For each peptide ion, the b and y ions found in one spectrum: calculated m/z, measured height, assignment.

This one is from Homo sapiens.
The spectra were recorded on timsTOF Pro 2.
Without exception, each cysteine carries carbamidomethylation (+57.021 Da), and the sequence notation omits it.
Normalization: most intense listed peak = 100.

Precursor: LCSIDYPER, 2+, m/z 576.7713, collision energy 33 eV
274.122 82 b2+
361.154 94 b3+
401.214 78 y3+
564.278 96 y4+
679.305 55 y5+
792.389 92 y6+
849.381 72 b7+
879.421 100 y7+
1039.451 36 y8+

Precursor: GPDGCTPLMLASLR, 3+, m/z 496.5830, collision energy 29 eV
446.272 38 y4+
559.356 100 y5+
690.397 67 y6+
798.345 35 b8+

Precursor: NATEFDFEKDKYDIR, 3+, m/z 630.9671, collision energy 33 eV
288.203 77 y2+
403.230 22 y3+
469.259 50 y7++
566.293 14 y4+
607.314 43 y9++
664.828 100 y10++
678.273 15 b6+
694.388 24 y5+
738.362 36 y11++
802.349 38 b13++
802.883 32 y12++
809.415 6 y6+
853.407 62 y13++
888.926 30 y14++
937.510 15 y7+
1066.553 15 y8+
1213.621 30 y9+
1328.648 24 y10+

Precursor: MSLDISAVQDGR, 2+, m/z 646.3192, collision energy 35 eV
219.080 40 b2+
232.140 46 y2+
332.164 41 b3+
347.167 45 y3+
447.191 61 b4+
475.226 31 y4+
560.275 50 b5+
574.294 28 y5+
645.331 47 y6+
647.307 14 b6+
718.344 20 b7+
732.363 100 y7+
817.412 31 b8+
845.448 45 y8+
960.474 44 y9+
1073.559 13 y10+
1160.591 20 y11+

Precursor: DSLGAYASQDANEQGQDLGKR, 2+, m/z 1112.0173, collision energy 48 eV
360.235 70 y3+
373.172 100 b4+
444.209 55 b5+
473.319 31 y4+
588.346 70 y5+
607.272 59 b6+
678.309 54 b7+
765.341 42 b8+
773.426 74 y7+
893.400 44 b9+
1030.528 68 y9+
1079.464 61 b11+
1215.608 57 y11+
1330.635 57 y12+

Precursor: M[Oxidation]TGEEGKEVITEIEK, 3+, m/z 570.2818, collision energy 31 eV
276.155 23 y2+
389.239 26 y3+
435.154 26 b4+
518.282 23 y4+
545.758 44 b10++
564.197 13 b5+
573.324 23 y10++
619.330 100 y5+
621.218 19 b6+
702.367 23 y12++
717.345 27 b13++
730.878 58 y13++
732.414 46 y6+
781.401 41 y14++
831.482 37 y7+
960.525 27 y8+
977.424 10 b9+

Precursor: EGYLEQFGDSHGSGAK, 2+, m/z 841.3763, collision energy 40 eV
463.219 100 b4+
556.284 80 y6+
592.261 51 b5+
815.364 80 y9+
962.433 52 y10+

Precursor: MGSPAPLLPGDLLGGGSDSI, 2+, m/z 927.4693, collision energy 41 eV
276.101 31 b3+
444.191 41 b5+
535.236 32 y6+
592.257 39 y7+
654.328 44 b7+
767.412 100 b8+
990.474 22 y11+
1087.527 26 y12+
1262.681 18 b13+

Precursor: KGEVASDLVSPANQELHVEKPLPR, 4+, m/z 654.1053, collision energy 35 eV
344.169 5 b7++
370.227 21 y6++
414.235 28 b4+
482.309 20 y4+
485.272 27 b5+
544.832 33 y9++
572.304 50 b6+
609.354 46 y10++
610.404 43 y5+
673.383 40 y11++
687.331 70 b7+
730.404 42 y12++
739.446 28 y6+
763.378 39 b15++
765.923 64 y13++
800.415 100 b8+
814.449 99 y14++
838.515 9 y7+
857.965 60 y15++
899.483 23 b9+
907.500 39 y16++
937.984 2 b18++
964.042 20 y17++
975.573 40 y8+
986.515 36 b10+
1088.657 36 y9+
1217.700 21 y10+

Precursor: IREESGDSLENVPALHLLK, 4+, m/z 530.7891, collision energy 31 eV
260.197 70 y2+
396.261 57 y7++
399.235 66 b3+
510.340 44 y4+
528.278 53 b4+
615.310 51 b5+
623.424 100 y5+
672.331 39 b6+
694.461 47 y6+
787.358 60 b7+
791.514 50 y7+
874.390 37 b8+
874.434 5 b16++
890.582 41 y8+
987.474 31 b9+
1004.625 40 y9+
1116.517 29 b10+
1133.668 62 y10+

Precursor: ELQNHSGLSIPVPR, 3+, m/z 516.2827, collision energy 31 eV
234.650 14 y4++
243.134 13 b2+
272.172 13 y2+
371.240 11 y3+
440.220 12 b8++
468.293 100 y4+
485.235 9 b4+
581.377 12 y5+
588.828 14 y11++
622.294 10 b5+
668.409 22 y6+
709.326 8 b6+
766.348 11 b7+
781.493 8 y7+
838.515 21 y8+
879.432 8 b8+
925.547 13 y9+
966.464 8 b9+

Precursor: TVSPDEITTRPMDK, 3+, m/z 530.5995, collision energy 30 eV
201.123 49 b2+
481.260 43 y8++
490.233 30 y4+
603.295 34 y10++
646.334 33 y5+
651.822 35 y11++
695.338 83 y12++
747.382 28 y6+
848.429 100 y7+
944.457 19 b9+
961.514 26 y8+
1090.556 24 y9+
1205.583 21 y10+